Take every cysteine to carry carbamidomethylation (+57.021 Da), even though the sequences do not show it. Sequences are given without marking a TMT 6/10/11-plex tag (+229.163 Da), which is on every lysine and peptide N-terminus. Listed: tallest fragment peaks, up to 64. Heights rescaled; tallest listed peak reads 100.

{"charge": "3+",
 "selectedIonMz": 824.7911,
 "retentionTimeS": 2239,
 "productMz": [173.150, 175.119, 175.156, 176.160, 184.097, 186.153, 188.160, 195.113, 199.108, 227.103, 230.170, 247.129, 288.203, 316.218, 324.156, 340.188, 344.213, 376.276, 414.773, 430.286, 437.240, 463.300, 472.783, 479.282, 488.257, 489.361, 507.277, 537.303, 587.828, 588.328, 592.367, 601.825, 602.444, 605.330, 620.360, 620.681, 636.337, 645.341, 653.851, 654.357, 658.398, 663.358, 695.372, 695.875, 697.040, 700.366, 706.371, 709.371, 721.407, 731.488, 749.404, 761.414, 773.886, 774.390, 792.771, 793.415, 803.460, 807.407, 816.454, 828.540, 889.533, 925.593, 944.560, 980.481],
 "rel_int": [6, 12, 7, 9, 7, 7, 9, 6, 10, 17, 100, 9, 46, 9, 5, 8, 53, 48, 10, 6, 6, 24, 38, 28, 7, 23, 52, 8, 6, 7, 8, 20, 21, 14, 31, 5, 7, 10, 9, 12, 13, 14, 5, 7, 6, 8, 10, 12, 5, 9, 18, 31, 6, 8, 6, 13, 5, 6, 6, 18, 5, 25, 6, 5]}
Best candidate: KNQDEESQEPPELLK selected as M+1, 90%
Modifications: only the fixed ones; Molecular formula: C99[13C]12H182N23[15N]3O36; Monoisotopic mass: 2470.3524 Da; Backbone bonds with an ion: 11 of 14; Protein match: ATP-binding cassette sub-family F member 1 (Abcf1, Q6P542); Position in protein: 581-595; Precursor neutral mass: 2471.351 Da (M+1 peak)
What each peak is:
230.170,intact tag
324.156,internal EPP
340.188,internal PEL
376.276,y1
414.773,y5++
437.240,internal PPEL
463.300,y6++
472.783,b4++
489.361,y2
537.303,b5++
601.825,b6++
602.444,y3
636.337,b7-H2O++
645.341,b7++
700.366,b8-H2O++
709.371,b8++
731.488,y4
773.886,b9++
774.390,b9++ 13C
828.540,y5
925.593,y6
944.560,b4

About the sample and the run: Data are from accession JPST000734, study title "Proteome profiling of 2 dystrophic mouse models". organism=Mus musculus. Conditions of this sample: strain: C57BL/6 background; material: tibialis anterior muscle; health: mixed: healthy and Duchenne muscular dystrophy models; time: 16 weeks of age; multiplexed genotypes: wild type, mdx, mdx52 (3 mice each); fraction: IEF fraction 38. Cleaved with trypsin. Instrument = Q Exactive; fragmentation = HCD.